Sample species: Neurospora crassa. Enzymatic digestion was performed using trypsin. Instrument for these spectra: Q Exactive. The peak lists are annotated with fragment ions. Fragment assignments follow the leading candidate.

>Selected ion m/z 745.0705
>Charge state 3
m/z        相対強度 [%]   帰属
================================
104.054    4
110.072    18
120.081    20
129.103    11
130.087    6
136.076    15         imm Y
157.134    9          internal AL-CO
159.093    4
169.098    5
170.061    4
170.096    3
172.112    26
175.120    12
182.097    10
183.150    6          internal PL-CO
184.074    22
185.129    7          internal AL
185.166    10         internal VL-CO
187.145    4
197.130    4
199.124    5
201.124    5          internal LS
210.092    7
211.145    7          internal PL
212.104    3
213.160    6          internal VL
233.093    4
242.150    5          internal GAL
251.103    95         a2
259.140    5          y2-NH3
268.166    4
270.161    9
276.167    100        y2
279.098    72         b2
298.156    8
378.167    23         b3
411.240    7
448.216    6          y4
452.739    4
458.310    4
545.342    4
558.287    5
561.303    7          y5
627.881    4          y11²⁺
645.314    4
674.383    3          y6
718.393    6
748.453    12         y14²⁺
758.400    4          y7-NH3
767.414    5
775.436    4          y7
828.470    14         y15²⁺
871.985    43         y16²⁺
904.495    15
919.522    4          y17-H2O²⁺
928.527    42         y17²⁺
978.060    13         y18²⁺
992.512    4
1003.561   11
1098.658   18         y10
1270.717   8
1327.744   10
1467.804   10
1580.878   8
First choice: DYVLSC(cam)GALRPLLTLLGDSR(me)
Estimated confidence: moderate, 65%
Competing matches: another sequence or form (very low, 35%)